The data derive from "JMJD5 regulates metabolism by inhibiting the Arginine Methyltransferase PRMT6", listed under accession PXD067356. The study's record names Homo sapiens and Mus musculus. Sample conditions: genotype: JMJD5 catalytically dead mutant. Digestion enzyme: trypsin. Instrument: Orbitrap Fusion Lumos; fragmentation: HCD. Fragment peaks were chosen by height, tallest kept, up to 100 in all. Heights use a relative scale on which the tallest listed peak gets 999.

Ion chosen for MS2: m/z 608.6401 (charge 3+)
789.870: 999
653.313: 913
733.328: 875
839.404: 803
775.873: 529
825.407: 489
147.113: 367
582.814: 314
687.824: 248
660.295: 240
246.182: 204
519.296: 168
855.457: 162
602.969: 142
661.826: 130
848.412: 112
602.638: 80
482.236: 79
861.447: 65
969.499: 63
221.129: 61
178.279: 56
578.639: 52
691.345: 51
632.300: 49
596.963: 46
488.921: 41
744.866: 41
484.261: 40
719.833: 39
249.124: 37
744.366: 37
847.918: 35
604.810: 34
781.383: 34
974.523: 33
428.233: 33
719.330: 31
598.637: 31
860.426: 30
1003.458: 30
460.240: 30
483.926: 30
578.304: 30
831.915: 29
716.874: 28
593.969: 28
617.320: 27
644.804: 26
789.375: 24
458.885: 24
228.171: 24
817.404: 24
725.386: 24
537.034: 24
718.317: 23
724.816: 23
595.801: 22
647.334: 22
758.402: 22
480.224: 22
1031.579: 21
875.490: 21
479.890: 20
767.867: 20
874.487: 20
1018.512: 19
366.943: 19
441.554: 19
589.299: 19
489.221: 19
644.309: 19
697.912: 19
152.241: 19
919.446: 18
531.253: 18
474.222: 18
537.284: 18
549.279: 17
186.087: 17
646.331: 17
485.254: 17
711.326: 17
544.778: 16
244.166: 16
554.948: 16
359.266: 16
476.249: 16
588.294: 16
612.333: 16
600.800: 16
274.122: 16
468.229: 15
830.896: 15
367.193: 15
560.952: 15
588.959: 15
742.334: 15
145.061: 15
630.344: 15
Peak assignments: 147.113 is y1 +K, 246.182 is y2 +V, 359.266 is y3 +L, 519.296 is y4 +C(+57.02), 691.345 is y6 +GD, 861.447 is y8 +GL, 582.814 is y10²⁺ +FR, 647.334 is y11²⁺ +E, 725.386 is y12²⁺ +R, 145.061 is b2 +SG, 531.253 is b5 +TER, 660.295 is b6 +E, 482.236 is b8²⁺ +FR, 595.801 is b11²⁺ +GLG, 653.313 is b12²⁺ +D, 733.328 is b13²⁺ +C(+57.02), 789.870 is b14²⁺ +L, 839.404 is b15²⁺ +V, 228.171 is y2-H2O, 716.874 is y12-NH3²⁺, 831.915 is y14-NH3²⁺, 860.426 is y15-NH3²⁺, 1003.458 is b9-NH3, 644.309 is b12-H2O²⁺, 644.804 is b12-NH3²⁺, 724.816 is b13-NH3²⁺, 830.896 is b15-NH3²⁺, 632.300 is a6, 602.638 is prec-H2O³⁺, 602.969 is prec-NH3³⁺, 274.122 is int. C(+57.02)L
Top candidate: SGTEREFRGLGDC(+57.02)LVK
Estimated probability: 0.99
Competing matches: nothing close
Precursor error: -0.6 ppm; Intensity explained: 63%; Bond coverage: 11 of 15; Species: Homo sapiens; Neutral mass: 1822.898 Da; Order not shown by the fragments: S1-G2, T3-E4, F7-R8, G9-L10